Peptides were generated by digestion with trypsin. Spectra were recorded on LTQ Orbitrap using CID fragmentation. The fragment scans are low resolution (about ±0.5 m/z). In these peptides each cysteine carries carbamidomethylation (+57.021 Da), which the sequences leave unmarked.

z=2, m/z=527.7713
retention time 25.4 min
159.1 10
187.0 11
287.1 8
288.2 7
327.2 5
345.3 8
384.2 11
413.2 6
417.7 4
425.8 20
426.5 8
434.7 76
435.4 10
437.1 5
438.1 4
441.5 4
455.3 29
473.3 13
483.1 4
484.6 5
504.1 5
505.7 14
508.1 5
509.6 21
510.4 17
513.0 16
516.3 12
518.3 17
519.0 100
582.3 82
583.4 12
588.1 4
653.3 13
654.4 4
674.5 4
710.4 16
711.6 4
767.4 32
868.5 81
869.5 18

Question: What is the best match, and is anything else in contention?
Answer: SVTGGAPYFR
Confidence: confident

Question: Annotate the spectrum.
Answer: 159.1 is a2 | 187.0 is b2 | 345.3 is b4 | 384.2 is b5-H2O or y7++ | 425.8 is y8-H2O++ | 434.7 is y8++ | 455.3 is b6-H2O | 473.3 is b6 | 519.0 is prec-H2O++ | 582.3 is y4 | 583.4 is y4 M+1 | 653.3 is y5 | 654.4 is y5 M+1 | 710.4 is y6 | 767.4 is y7 | 868.5 is y8 | 869.5 is y8 M+1

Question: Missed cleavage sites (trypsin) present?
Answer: Missed sites: 0.

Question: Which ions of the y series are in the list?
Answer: y4, y5, y6, y7 and y8.